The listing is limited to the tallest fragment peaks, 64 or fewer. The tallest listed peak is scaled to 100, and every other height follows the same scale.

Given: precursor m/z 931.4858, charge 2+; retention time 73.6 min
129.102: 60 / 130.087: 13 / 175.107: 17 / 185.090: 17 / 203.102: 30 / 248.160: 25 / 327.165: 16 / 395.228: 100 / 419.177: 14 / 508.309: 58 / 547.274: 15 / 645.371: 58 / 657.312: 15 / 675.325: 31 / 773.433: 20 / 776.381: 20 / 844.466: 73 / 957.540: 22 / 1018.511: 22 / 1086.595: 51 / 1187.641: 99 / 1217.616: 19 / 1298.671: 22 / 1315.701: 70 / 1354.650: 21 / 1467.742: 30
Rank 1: TTTDKQTEIAQHIFTK [near certain]
Modified residues: none
Mass error: -0.6 ppm
Intensity explained: 98%
Cleavages seen: 12 of 15
Fragment annotation: 129.102 is y1-H2O, 130.087 is y1-NH3, 175.107 is a2, 185.090 is b2-H2O, 203.102 is b2, 248.160 is y2, 395.228 is y3, 419.177 is b4, 508.309 is y4, 547.274 is b5, 645.371 is y5, 657.312 is b6-H2O, 675.325 is b6, 773.433 is y6, 776.381 is b7, 844.466 is y7, 957.540 is y8, 1018.511 is b9, 1086.595 is y9, 1187.641 is y10, 1217.616 is b11, 1298.671 is y11-NH3, 1315.701 is y11, 1354.650 is b12, 1467.742 is b13

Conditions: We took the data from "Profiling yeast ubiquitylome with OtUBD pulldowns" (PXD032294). Source organism: Saccharomyces cerevisiae. Sample details: material: whole cell lysate, affinity pulldown eluate; medium: YPD; time: mid-exponential phase. Digestion of the proteins employed trypsin. Acquisition was done on Q Exactive.